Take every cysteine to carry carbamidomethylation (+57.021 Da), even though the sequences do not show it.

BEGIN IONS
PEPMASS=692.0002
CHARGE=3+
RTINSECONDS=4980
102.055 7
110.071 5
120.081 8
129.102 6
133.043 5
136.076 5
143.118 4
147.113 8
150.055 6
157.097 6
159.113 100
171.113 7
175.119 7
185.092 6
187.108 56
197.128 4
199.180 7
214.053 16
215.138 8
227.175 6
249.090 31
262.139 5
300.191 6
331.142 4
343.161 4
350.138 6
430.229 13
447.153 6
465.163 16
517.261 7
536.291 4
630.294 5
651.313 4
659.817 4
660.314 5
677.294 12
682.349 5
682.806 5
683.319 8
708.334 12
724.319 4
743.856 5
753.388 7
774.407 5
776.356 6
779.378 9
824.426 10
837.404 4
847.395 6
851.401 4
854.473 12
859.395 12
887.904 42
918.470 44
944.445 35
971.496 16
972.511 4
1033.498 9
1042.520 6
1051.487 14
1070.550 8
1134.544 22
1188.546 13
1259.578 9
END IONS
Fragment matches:
147.113 → y1
262.139 → y2
430.229 → y4
517.261 → y5
677.294 → y6
776.356 → y7
847.395 → y8
1051.487 → y10
1188.546 → y11
1259.578 → y12
630.294 → y12(2+)
743.856 → y14(2+)
859.395 → y16(2+)
887.904 → y17(2+)
944.445 → y18(2+)
187.108 → b2
300.191 → b3
129.102 → y1-H2O
159.113 → a2
143.118 → internal LG-CO
157.097 → internal SP-CO
171.113 → internal LG
185.092 → internal SP
331.142 → internal LGC
110.071 → Imm-H
120.081 → Imm-F
133.043 → Imm-C(cam)
Peptide call: SVLGCANLAHGFAVCSPADK
Assignment confidence: firm, 99%
Mods: only the fixed ones; Formula: C88H140N26O28S2; Theoretical neutral mass: 2072.9772 Da; Error: +0.8 ppm; Explained intensity: 54%; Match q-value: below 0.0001
Likely interfering peptide: TM(+15.99)TDPLGDM(+15.99)LTR, charge 2, m/z 691.82; its peaks: y1 175.119, b2 249.090, b3 350.138, b4 465.163, y5 651.313, y6 708.334, y8 918.470, y9 1033.498, y10 1134.544

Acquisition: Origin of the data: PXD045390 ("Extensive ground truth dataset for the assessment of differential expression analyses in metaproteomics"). The proteins were cleaved with trypsin. Instrument and fragmentation method: Orbitrap Exploris 480, HCD.